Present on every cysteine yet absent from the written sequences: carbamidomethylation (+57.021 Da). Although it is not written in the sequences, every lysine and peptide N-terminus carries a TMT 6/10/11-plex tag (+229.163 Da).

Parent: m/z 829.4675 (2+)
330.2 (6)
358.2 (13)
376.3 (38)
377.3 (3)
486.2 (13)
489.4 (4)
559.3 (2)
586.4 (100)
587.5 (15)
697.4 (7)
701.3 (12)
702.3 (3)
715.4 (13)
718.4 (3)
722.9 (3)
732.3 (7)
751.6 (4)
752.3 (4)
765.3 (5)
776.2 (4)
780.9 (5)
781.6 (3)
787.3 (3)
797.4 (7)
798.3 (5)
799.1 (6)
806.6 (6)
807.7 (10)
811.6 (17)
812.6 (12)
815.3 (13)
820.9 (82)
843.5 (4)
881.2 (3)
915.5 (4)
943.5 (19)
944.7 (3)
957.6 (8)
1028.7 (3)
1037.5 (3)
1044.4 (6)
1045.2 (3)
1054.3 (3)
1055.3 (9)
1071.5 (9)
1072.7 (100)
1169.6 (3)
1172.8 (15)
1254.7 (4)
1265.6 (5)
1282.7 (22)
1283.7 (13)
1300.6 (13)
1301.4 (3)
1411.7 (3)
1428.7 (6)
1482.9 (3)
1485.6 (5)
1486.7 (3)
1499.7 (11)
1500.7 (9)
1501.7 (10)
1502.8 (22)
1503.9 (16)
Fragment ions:
376.3,y1 +K
489.4,y2 +I
586.4,y3 +P
715.4,y4 +E
843.5,y5 +Q
957.6,y6 +N
1071.5,y7 +N
1300.6,y9 +QT
358.2,b1 +Q
486.2,b2 +Q
701.3,b4 +TN
815.3,b5 +N
943.5,b6 +Q
1072.7,b7 +E
1169.6,b8 +P
1282.7,b9 +I
697.4,y4-18
797.4,b5-18
1265.6,b9-17
330.2,a1
559.3,a3
915.5,a6
1254.7,a9
820.9,parent-18^2
377.3,y1 isotope
702.3,b4 isotope
944.7,b6 isotope
1283.7,b9 isotope
1301.4,y9 isotope
ID: QQTNNQEPIK
Certainty: very strong
Theoretical neutral mass: 1656.9201 Da
Precursor error: +0.2 ppm
Matched intensity: 68%
Backbone bonds with an ion: 9 of 9
Protein: V-set and immunoglobulin domain-containing protein 4 (VSIG4, Q9Y279)
Location: 180-189
Protein's organism: Homo sapiens

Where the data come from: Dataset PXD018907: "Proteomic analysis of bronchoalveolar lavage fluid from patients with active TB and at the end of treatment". Organism of origin: Homo sapiens. Recorded for this sample: material: bronchoalveolar lavage fluid supernatant; mixed groups: active TB pretreatment and end of treatment in one TMT set; extract: albumin and IgG depleted, C18 StageTip fractionated peptides; fraction: fraction 2. Digested with trypsin. Fragment spectra were generated by CID and measured on Orbitrap Fusion Lumos. Fragment tolerance: 0.5 m/z.